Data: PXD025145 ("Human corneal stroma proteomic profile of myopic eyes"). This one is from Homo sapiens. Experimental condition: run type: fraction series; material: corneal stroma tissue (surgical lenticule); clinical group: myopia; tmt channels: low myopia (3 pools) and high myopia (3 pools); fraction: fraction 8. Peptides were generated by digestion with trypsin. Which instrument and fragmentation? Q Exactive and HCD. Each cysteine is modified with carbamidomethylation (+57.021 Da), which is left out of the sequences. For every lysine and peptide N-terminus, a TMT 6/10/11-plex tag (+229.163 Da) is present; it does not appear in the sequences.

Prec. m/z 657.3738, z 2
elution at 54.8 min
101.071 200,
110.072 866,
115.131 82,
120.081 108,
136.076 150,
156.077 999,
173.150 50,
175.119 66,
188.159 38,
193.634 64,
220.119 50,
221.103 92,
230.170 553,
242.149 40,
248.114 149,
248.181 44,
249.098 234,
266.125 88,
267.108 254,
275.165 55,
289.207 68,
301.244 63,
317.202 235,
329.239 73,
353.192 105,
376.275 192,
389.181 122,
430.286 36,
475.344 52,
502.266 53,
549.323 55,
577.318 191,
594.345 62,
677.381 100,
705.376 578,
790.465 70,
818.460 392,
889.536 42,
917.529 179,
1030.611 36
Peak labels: 101.07 is Imm-Q, 110.07 is Imm-H, 136.08 is Imm-Y, 156.08 is y1, 230.17 is cleaved tag, 242.15 is int QL, 266.13 is y2-H2O, 267.11 is y2-NH3, 289.21 is a1, 317.20 is b1, 389.18 is int PYQ, 502.27 is int PYQL, 549.32 is a3, 577.32 is b3, 677.38 is a4, 705.38 is b4, 790.47 is a5, 818.46 is b5, 889.54 is a6, 917.53 is b6, 1030.61 is b7
First choice: SPYQLVLQH (99%)
Calculated monoisotopic mass: 1312.7342 Da
Matched intensity: 77%
Backbone bonds with an ion: 7 of 8
Source protein: Transforming growth factor-beta-induced protein ig-h3 (TGFBI, Q15582)
Residues: 28-36
Species: Homo sapiens
Stretches of unproven order: P2-Y3